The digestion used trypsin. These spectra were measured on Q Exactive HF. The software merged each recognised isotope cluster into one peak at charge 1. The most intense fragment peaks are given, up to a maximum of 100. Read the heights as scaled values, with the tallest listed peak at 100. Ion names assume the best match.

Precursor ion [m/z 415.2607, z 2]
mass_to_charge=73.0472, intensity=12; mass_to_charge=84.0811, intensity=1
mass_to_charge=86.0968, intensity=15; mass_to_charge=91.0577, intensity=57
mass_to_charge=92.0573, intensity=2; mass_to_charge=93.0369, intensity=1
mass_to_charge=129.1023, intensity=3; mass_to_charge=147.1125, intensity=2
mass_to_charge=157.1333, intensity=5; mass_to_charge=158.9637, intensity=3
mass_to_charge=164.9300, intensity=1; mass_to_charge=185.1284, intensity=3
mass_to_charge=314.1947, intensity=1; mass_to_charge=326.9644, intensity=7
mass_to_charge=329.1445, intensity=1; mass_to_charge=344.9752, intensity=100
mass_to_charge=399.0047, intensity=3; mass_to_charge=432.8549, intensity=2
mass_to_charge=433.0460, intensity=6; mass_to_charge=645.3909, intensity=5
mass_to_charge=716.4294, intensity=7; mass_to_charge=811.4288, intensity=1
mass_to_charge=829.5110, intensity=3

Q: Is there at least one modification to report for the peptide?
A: No.

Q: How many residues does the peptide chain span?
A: The peptide has 7 residues.

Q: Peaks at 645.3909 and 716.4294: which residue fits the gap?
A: It works out to 71.0385, which fits alanine (A) (residue mass 71.0371).

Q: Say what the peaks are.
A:
y1 +K	147.1125
y5	645.3909
y6 +A	716.4294
b2 +LA	185.1284
y1-H2O	129.1023
y5-H2O^2+	314.1947
a2	157.1333
p	829.5110
K-NH3 immonium	84.0811
L/I immonium	86.0968

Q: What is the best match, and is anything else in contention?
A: LAEQLKK
Est. probability: 90%
Other contenders: IAEQIKK - 5%

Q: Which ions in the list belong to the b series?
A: b2.

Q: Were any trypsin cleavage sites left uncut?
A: 1; cleavage was missed after K6.

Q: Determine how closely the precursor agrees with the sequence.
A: Compared with the calculated m/z (415.2607), the error amounts to -0.1 ppm.